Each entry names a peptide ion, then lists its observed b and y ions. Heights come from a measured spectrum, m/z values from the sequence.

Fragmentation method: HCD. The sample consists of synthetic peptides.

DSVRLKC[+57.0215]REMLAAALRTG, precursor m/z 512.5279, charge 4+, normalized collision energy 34
177.09 6 y2
203.07 8 b2
223.64 3 y4²⁺
229.62 1 b4²⁺
259.16 7 y5²⁺
294.68 7 y6²⁺
330.20 1 y7²⁺
333.19 23 y3
350.21 2 b6²⁺
382.20 4 b9³⁺
425.88 6 b10³⁺
430.23 2 b7²⁺
446.27 81 y4
458.24 4 b4
463.58 5 b11³⁺
487.26 5 b12³⁺
508.28 4 b8²⁺
510.93 1 b13³⁺
517.31 100 y5
571.32 3 b5
572.80 9 b9²⁺
582.66 3 y15³⁺
588.35 75 y6
594.83 5 y11²⁺
615.68 10 y16³⁺
638.32 29 b10²⁺
644.69 7 y17³⁺
659.38 31 y7
674.84 8 y12²⁺
694.86 35 b11²⁺
730.38 48 b12²⁺
765.90 22 b13²⁺
772.47 2 y8
795.43 2 y14²⁺
801.42 5 b14²⁺

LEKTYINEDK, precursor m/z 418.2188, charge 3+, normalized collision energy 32
147.11 30 y1
236.64 1 b4²⁺
243.13 14 b2
253.12 1 y4²⁺
262.14 74 y2
309.66 1 y5²⁺
318.17 1 b5²⁺
371.23 7 b3
391.18 23 y3
391.19 23 y6²⁺
441.71 1 y7²⁺
472.28 11 b4
505.23 100 y4
505.76 12 y8²⁺
553.77 1 b9²⁺
570.28 3 y9²⁺
618.31 39 y5
635.34 17 b5
748.42 1 b6
781.37 24 y6
862.47 1 b7
882.42 38 y7
1010.52 1 y8

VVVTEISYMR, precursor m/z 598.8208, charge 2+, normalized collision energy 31
175.12 7 y1
199.14 69 b2
298.21 6 b3
306.16 4 y2
399.26 2 b4
450.22 2 y7²⁺
469.22 6 y3
528.30 2 b5
556.25 24 y4
669.34 34 y5
798.38 33 y6
899.43 86 y7
998.50 100 y8
1097.57 8 y9

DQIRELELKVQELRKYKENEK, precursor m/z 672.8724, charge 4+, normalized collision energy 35
147.11 96 y1
244.09 37 b2
276.16 13 y2
321.66 6 b5²⁺
357.18 10 b3
378.21 3 b6²⁺
390.20 19 y3
442.73 5 b7²⁺
513.28 6 b4
519.24 14 y4
532.30 5 b13³⁺
564.65 17 y13³⁺
602.35 20 y14³⁺
604.34 43 y9²⁺
612.85 17 b10²⁺
642.32 28 b5
647.34 9 y5
668.86 74 y10²⁺
681.38 6 b16³⁺
732.89 55 y11²⁺
755.40 25 b6
782.43 100 y12²⁺
815.80 7 y19³⁺
846.48 32 y13²⁺
848.13 9 b20³⁺
884.45 89 b7
903.02 14 y14²⁺
997.53 37 b8
1125.63 6 b9

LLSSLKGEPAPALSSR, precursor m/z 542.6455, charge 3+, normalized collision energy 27
175.12 5 y1
227.18 28 b2
314.21 3 b3
315.68 100 y6²⁺
349.18 8 y3
399.73 2 y8²⁺
462.27 21 y4
463.27 13 b9²⁺
498.79 6 b10²⁺
533.30 20 y5
556.81 5 y11²⁺
613.35 6 y12²⁺
630.36 84 y6
656.86 6 y13²⁺
700.38 91 y14²⁺
701.39 15 y7
756.92 12 y15²⁺
798.45 11 y8
984.51 4 y10
996.57 24 b10

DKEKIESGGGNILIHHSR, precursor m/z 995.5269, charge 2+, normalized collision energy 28
175.12 14 y1
244.13 10 b2
262.15 27 y2
373.17 25 b3
399.21 53 y3
501.27 32 b4
536.27 97 y4
614.35 52 b5
649.35 32 y5
688.86 4 y13²⁺
743.39 42 b6
745.40 8 y14²⁺
762.44 31 y6
809.44 62 y15²⁺
830.43 24 b7
864.96 11 b16²⁺
873.97 45 y16²⁺
875.52 9 y7
887.45 11 b8
938.01 100 y17²⁺
944.47 7 b9
989.56 6 y8
1001.49 5 b10
1046.59 11 y9
1103.61 16 y10
1115.53 6 b11
1160.63 39 y11
1228.62 13 b12
1247.66 51 y12
1341.70 8 b13
1376.70 55 y13
1454.78 16 b14
1489.79 16 y14

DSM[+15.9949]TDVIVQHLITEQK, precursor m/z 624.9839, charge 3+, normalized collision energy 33
147.11 97 y1
203.07 58 b2
275.17 55 y2
350.10 39 b3
404.21 13 y3
434.75 29 y7²⁺
451.15 10 b4
498.78 21 y8²⁺
505.26 67 y4
548.31 58 y9²⁺
604.85 100 y10²⁺
618.35 70 y5
654.39 64 y11²⁺
711.90 67 y12²⁺
731.43 65 y6
762.43 98 y13²⁺
835.94 20 y14²⁺
868.49 89 y7
996.55 62 y8
1095.62 67 y9
1208.70 20 y10

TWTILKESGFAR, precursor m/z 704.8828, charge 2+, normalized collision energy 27
175.12 15 y1
246.16 3 y2
288.13 63 b2
389.18 50 b3
393.22 2 y3
397.71 3 y7²⁺
450.25 12 y4
454.25 8 y8²⁺
502.27 26 b4
510.80 15 y9²⁺
537.28 31 y5
561.32 100 y10²⁺
615.35 13 b5
654.36 18 y11²⁺
666.32 74 y6
743.45 1 b6
794.42 95 y7
872.49 10 b7
907.50 87 y8
959.52 4 b8
1020.58 35 y9
1121.63 67 y10
1163.61 2 b10
1234.65 2 b11

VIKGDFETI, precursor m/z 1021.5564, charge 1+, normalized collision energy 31
132.10 2 y1
213.16 9 b2
233.15 6 y2
341.25 6 b3
398.28 13 b4
513.30 38 b5
660.37 15 b6
789.41 33 b7
809.40 100 y7
890.46 17 b8
922.49 13 y8

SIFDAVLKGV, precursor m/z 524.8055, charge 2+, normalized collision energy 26
118.09 3 y1
175.11 9 y2
201.12 47 b2
303.20 19 y3
348.19 7 b3
416.29 20 y4
424.75 21 y8²⁺
463.22 3 b4
515.36 11 y5
534.26 3 b5
586.39 23 y6
633.32 5 b6
701.42 30 y7
746.41 3 b7
848.49 100 y8
931.52 3 b9

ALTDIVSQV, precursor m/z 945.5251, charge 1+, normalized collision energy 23
185.13 2 b2
246.14 4 y2
286.18 2 b3
333.18 9 y3
401.20 25 b4
432.25 16 y4
514.29 63 b5
545.33 5 y5
613.36 100 b6
700.39 30 b7
761.40 4 y7
828.45 41 b8